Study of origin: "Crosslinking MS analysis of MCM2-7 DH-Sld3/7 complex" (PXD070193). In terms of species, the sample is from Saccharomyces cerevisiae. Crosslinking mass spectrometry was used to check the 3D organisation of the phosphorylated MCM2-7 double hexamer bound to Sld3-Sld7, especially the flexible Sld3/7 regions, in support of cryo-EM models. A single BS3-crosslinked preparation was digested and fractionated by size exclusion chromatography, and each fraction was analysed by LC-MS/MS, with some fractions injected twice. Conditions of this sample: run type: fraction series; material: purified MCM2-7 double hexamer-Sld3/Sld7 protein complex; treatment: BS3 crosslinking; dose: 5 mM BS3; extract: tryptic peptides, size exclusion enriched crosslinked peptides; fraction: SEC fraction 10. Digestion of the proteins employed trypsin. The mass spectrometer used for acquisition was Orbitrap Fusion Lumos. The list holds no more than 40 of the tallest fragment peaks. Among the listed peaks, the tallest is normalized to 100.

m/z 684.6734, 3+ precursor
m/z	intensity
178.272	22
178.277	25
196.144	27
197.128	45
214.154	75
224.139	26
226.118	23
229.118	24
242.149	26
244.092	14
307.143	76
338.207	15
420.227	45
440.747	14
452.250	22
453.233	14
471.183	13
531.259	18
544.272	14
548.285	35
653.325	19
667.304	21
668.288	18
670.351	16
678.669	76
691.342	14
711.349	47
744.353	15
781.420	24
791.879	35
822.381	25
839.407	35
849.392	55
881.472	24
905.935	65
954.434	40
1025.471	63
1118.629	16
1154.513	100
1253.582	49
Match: QLLDSNKVEADQYQLC(cam)K - confident
Modified residues: carbamidomethylation on C16
Calculated monoisotopic mass: 2050.9994 Da
Precursor mass error: -0.5 ppm
Matched intensity: 82%
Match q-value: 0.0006
From protein: E3 ubiquitin-protein ligase TOM1 (TOM1, Q03280)
Organism: Saccharomyces cerevisiae
Identified fragments: 1154.513 = y9 | 307.143 = y2 | 678.669 = precursor-H2O+++ | 214.154 = a2 | 905.935 = y15++ | 1025.471 = y8 | 849.392 = y14++ | 1253.582 = y10 | 711.349 = y5 | 420.227 = y3 | 954.434 = y7 | 839.407 = y6 | 548.285 = y4 | 791.879 = y13++ | 224.139 = b2-H2O | 242.149 = b2 | 822.381 = y6-NH3 | 781.420 = b7-H2O | 881.472 = b8-NH3 | 229.118 = internal LD | 452.250 = b4-H2O | 653.325 = b6-H2O | 531.259 = y4-NH3 | 338.207 = b3-NH3 | 744.353 = b13-NH3++ | 453.233 = b4-NH3 | 691.342 = y11++ | 440.747 = b8-H2O++ | 244.092 = internal DQ